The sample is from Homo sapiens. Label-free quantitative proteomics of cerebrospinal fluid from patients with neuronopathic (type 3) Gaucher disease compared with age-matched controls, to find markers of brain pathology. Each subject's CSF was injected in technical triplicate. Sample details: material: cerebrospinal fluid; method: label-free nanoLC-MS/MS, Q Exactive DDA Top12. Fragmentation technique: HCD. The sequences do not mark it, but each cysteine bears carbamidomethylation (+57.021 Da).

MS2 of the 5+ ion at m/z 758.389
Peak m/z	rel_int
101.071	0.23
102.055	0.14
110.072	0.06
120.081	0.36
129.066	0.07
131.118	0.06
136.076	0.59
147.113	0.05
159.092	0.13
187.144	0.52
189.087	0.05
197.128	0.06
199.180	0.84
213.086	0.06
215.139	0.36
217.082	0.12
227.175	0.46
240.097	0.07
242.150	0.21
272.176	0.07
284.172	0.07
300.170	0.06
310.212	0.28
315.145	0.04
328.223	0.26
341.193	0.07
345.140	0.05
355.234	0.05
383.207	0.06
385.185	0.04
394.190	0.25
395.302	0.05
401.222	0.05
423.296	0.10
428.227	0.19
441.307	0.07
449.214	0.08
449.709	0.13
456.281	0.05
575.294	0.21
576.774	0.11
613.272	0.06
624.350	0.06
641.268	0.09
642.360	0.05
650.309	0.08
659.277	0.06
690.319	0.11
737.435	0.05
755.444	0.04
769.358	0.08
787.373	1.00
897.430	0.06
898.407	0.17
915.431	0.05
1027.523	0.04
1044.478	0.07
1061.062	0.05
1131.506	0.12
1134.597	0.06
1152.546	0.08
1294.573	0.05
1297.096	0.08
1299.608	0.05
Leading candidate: ILTILQWLTLPDHERPSVYAFYSEQPDFSGHK [fairly high, 90%]
Elemental formula: C177H259N43O50
Calculated mass: 3786.9046 Da
Explained intensity: 87%
Protein: Autotaxin (ENPP2, Q13822)
Residues: 286-317
Neutral mass: 3786.909 Da
Peak annotations: 101.071: imm(Q); 102.055: imm(E); 110.072: imm(H); 120.081: imm(F); 136.076: imm(Y); 147.113: y1; 159.092: imm(W); 187.144: int. LT-CO; 189.087: int. SE-CO; 197.128: int. LT-H2O; 199.180: a2; 213.086: int. PD; 215.139: int. LT; 217.082: int. SE; 227.175: b2; 242.150: int. LQ; 272.176: int. WL-CO; 284.172: y2; 300.170: int. WL; 310.212: b3-H2O; 315.145: int. QW; 328.223: b3; 341.193: y3; 345.140: int. SEQ; 355.234: int. ILQ; 385.185: y7-H2O++; 394.190: y7++; 423.296: b4-H2O; 428.227: y4; 441.307: b4; 449.214: y8-H2O++; 449.709: y8-NH3++; 456.281: int. TILQ; 575.294: y5; 641.268: int. PDFSGH; 690.319: y6; 769.358: y7-H2O; 787.373: y7; 898.407: y8-NH3; 915.431: y8; 1044.478: y9; 1131.506: y10; 1294.573: y11; 1297.096: y22++